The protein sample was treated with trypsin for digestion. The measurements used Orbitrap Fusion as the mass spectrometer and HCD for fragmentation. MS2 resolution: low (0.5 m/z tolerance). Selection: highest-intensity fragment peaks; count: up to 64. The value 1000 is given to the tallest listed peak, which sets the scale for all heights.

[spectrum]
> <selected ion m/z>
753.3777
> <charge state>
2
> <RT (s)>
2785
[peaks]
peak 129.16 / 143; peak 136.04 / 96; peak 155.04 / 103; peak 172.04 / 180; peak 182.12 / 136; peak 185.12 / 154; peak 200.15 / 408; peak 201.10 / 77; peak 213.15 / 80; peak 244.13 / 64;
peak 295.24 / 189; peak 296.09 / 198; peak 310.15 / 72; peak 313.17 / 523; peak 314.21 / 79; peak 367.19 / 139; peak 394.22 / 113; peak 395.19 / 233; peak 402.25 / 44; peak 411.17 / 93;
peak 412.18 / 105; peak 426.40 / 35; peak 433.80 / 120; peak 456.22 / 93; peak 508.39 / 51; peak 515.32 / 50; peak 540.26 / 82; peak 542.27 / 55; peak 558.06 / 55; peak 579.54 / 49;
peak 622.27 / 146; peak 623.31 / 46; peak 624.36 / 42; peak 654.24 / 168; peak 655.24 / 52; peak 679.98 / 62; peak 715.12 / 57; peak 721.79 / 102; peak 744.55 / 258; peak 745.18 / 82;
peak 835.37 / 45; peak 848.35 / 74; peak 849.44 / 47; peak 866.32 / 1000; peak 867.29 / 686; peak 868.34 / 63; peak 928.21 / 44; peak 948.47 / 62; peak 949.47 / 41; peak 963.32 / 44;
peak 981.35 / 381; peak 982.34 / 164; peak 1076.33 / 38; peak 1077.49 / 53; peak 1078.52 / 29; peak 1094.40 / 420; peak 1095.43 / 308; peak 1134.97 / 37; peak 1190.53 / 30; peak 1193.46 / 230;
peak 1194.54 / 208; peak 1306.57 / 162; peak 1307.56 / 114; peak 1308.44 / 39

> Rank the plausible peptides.
QALVLDPDNETYK
Posterior probability: 99%

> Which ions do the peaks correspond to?
y2+ +YK (310.15), y3+ +T (411.17), y4+ +E (540.26), y5+ +N (654.24), y7+ +PD (866.32), y7++ (433.80), y8+ +D (981.35), y9+ +L (1094.40), y10+ +V (1193.46), y11+ +L (1306.57), b2+ +QA (200.15), b3+ +L (313.17), b4+ +V (412.18), y7-H2O+ (848.35), y8-H2O+ (963.32), y9-H2O+ (1076.33), b2-H2O+ (182.12), b3-H2O+ (295.24), b3-NH3+ (296.09), b4-H2O+ (394.22), b4-NH3+ (395.19), b5-NH3+ (508.39), b6-H2O+ (622.27), b8-NH3+ (835.37), b9-H2O+ (948.47), a2+ (172.04), p-H2O++ (744.55), immonium Y (136.04), y5+ isotope (655.24), y7-H2O+ isotope (849.44), y7+ isotope (867.29), y8+ isotope (982.34), y10+ isotope (1194.54), y11+ isotope (1307.56)

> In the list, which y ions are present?
y2, y3, y4, y5, y7, y8, y9, y10 and y11.

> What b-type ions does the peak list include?
b2, b3 and b4.

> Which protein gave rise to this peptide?
Small glutamine-rich tetratricopeptide repeat-containing protein alpha (XELAEV_18006214mg, A0A974E075), residues 181 to 193; it is shared, with other genes numbering 1.